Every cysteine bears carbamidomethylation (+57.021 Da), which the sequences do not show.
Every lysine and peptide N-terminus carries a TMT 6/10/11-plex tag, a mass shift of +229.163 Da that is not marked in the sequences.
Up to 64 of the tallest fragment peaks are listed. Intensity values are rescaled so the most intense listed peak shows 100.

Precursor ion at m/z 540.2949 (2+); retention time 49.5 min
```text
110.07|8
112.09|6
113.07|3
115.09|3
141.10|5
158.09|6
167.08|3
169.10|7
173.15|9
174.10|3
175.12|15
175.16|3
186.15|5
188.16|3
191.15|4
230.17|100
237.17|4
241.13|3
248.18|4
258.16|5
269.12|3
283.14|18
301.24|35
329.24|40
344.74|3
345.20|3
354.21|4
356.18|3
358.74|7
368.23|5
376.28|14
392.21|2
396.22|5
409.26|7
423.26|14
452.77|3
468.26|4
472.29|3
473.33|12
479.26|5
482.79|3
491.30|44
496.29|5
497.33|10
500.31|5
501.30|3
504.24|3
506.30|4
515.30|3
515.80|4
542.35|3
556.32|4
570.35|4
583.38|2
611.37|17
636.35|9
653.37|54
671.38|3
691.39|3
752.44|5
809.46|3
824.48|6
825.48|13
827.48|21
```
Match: VPANIT(ph)R
Estimated confidence: 99%
Chemical formula: C41[13C]4H80N12[15N]O15P
Intensity explained: 58%
Bonds covered: 4 of 6
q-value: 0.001
Precursor neutral mass: 1078.575 Da
Stretches of unproven order: P2-A3, I5-T6
Peak identities:
whole tag 230.17
y6-H3PO4 653.37
parent-H3PO4++ 491.30
b1 329.24
a1 301.24
int(PAN) 283.14
b4 611.37
y1 175.12
b3 497.33
y1-NH3 158.09
Imm-R-NH3 112.09
y2-H3PO4 258.16
int(PANI) 396.22
y5-H3PO4 556.32
a4 583.38

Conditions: Sampled organism(s): Homo sapiens. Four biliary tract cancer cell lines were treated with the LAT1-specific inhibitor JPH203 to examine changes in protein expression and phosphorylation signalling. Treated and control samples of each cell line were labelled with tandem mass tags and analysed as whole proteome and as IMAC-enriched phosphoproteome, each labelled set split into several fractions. Conditions of this sample: strain: HuCCT1; material: biliary tract cancer cells; extract: IMAC phosphopeptide enrichment. Protein digestion was performed with trypsin. MS instrument: Q Exactive.